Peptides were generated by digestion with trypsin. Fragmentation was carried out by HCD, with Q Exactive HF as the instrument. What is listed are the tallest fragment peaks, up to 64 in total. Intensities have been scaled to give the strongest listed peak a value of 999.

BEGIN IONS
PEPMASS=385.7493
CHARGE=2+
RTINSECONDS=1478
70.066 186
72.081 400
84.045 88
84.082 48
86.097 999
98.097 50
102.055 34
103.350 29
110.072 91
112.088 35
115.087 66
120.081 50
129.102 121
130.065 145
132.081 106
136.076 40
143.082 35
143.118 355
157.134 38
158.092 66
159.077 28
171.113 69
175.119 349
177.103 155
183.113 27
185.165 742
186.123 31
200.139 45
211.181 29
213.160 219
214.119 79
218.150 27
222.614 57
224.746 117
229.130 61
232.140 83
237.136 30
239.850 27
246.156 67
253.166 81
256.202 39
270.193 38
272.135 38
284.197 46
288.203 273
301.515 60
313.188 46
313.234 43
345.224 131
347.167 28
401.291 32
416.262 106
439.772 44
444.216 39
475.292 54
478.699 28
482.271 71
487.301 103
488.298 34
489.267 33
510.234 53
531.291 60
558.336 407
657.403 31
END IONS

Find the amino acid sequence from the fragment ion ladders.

The precursor, m/z 385.7493 with charge state 2+, has neutral mass 769.484 Da.

In the y series, reading runs from the C-terminus and begins at water plus a proton (19.018):
y1 175.119: +156.101 = R
y2 246.156: +71.037 = A
y3 345.224: +99.068 = V
y4 416.262: +71.038 = A
y5 487.301: +71.039 = A
y6 558.336: +71.035 = A
y7 657.403: +99.067 = V
The whole peptide (MH+) lies 113.09 above the last y ion, matching L/I

We read the b series from the N-terminus, starting from a proton (1.007):
b2 213.160: +212.153 = a gap, perhaps L/I + V
b3 284.197: +71.037 = A

Peptide: LVAAAVAR | calculated mass: 769.481 Da. The masses do not tell L from I, so that choice is not read from the ladders.

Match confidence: 0.99
Annotated peaks: {"175.119": "y_1", "246.156": "y_2", "345.224": "y_3", "416.262": "y_4", "487.301": "y_5", "558.336": "y_6", "657.403": "y_7", "213.160": "b_2", "284.197": "b_3", "158.092": "y_1-NH3", "229.130": "y_2-NH3", "185.165": "a_2", "256.202": "a_3", "115.087": "int. AA-CO", "143.082": "int. AA", "143.118": "int. VA-CO", "171.113": "int. VA", "214.119": "int. AAA", "313.188": "int. VAAA", "72.081": "Imm-V", "86.097": "Imm-L/I", "112.088": "Imm-R-NH3"}